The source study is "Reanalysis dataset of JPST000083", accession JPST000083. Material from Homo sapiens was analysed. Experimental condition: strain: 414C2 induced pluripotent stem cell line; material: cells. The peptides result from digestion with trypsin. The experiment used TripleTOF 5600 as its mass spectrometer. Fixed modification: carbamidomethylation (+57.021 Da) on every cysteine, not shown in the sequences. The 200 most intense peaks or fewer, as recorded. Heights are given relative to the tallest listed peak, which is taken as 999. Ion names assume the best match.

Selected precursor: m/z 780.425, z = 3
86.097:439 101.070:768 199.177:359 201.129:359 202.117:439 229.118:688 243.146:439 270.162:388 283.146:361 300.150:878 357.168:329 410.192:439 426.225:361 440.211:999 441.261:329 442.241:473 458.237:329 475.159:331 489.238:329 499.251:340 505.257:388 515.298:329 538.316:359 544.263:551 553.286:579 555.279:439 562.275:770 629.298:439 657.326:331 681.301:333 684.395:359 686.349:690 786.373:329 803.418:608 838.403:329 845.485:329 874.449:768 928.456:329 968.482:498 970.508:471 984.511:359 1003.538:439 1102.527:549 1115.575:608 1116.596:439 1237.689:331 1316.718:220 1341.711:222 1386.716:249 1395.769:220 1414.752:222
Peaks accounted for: 86.10: immonium L/I; 101.07: immonium Q; 229.12: b2; 300.15: int VEA; 357.17: b3; 440.21: b4-H2O; 505.26: y4; 544.26: y5-H2O; 553.29: b5-H2O; 562.28: y5; 684.40: b6; 803.42: y7; 874.45: y8; 984.51: y9-H2O; 1115.58: y10; 1414.75: y13
What it could be:
* DIQTLILQVEALQAQLGEQTK: 0.90
PTMs: none
Molecular formula: C102H175N27O35
Monoisotopic mass: 2338.2744 Da
Bond coverage: 9 of 20
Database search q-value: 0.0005
Protein's organism: Homo sapiens
Order not shown by the fragments: D1-I2, T4-I6, L7-Q8, V9-A11, L12-Q13, Q15-L16, E18-K21